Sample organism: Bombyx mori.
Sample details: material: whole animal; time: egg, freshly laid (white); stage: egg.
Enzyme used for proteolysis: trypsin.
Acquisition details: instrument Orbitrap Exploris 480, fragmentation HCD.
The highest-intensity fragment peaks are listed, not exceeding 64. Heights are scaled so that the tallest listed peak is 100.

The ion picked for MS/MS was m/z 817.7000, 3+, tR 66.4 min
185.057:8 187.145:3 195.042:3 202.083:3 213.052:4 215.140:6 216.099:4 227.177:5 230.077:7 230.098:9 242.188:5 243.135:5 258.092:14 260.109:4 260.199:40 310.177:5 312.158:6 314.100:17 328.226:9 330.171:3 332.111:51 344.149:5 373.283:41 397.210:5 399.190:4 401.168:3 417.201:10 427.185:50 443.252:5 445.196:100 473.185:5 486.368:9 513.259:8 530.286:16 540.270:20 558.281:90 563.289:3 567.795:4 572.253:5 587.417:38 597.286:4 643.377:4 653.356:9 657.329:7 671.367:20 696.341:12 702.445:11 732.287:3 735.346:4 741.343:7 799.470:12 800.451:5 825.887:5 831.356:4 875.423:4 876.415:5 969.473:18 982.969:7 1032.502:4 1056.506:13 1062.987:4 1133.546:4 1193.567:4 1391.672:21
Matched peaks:
y2 310.177
y3 397.210
y5 657.329
y8 969.473
y9 1056.506
y10 1193.567
y10^2+ 597.286
y12 1391.672
y12^2+ 696.341
y14^2+ 825.887
y15^2+ 875.423
y17^2+ 982.969
y18^2+ 1062.987
y19^3+ 741.343
b2 230.077
b2-NH3 213.052
a2 202.083
Interpretation: DNPC(+57.02)SQVC(+57.02)VPTHSPTNPYSYK 90%
PTMs: carbamidomethylation on C4 and carbamidomethylation on C8
Elemental formula: C104H155N29O36S2
Monoisotopic mass: 2450.0631 Da
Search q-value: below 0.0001
Measured neutral mass: 2450.078 Da
Order taken from the database: D1-N2, S5-Q6, C8-V9, P10-T11, P14-N16, P17-Y18, Y20-K21